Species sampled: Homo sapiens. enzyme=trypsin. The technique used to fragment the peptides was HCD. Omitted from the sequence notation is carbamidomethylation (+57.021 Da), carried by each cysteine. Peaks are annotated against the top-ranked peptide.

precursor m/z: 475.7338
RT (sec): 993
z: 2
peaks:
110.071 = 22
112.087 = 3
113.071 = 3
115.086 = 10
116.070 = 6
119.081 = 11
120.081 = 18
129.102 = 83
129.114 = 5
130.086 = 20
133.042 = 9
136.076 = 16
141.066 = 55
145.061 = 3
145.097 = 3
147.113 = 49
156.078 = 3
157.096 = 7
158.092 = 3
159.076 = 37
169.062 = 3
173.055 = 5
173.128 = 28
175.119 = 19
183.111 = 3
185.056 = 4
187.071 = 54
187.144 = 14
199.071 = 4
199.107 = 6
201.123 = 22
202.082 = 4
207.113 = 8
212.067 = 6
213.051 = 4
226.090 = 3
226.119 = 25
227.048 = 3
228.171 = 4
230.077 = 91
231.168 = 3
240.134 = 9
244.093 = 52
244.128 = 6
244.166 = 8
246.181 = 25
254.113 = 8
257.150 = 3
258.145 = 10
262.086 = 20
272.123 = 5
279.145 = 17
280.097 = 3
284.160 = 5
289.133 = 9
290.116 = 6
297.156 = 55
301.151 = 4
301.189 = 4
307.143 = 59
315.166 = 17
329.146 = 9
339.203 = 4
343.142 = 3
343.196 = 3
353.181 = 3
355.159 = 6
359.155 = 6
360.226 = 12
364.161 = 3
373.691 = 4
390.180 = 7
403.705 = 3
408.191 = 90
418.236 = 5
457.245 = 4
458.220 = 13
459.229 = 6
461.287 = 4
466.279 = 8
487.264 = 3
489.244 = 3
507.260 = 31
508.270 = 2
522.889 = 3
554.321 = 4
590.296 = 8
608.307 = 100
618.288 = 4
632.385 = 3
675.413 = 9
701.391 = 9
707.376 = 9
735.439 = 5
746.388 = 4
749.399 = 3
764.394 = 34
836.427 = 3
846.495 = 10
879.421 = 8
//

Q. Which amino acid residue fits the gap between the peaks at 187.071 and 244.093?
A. The interval measures 57.022 and matches glycine (G), residue mass 57.021.

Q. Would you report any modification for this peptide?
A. No modifications to list.

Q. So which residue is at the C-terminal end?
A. Lysine, written K.

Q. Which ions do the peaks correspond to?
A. 129.102 y1-18, 130.086 y1-17, 133.042 immonium C(cam), 147.113 y1, 159.076 a2, 169.062 b2-18, 187.071 b2, 240.134 GVT-18 internal, 244.093 b3, 258.145 GVT internal, 272.123 DGV internal, 289.133 y2-18, 290.116 y2-17, 307.143 y2, 390.180 y3-18, 408.191 y3, 489.244 y4-18, 507.260 y4, 590.296 y5-18, 608.307 y5, 707.376 y6, 746.388 y7-18, 764.394 y7, 879.421 y8

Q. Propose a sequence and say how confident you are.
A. ADGVTVTCK, probability 99%

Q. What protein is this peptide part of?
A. Nectin-2 (NECTIN2, Q92692), residues 231 to 239.

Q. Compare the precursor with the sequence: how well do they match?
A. -0.9 ppm, based on a calculated m/z of 475.7342.

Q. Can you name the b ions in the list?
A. b2 and b3.

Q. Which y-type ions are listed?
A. y1, y2, y3, y4, y5, y6, y7 and y8.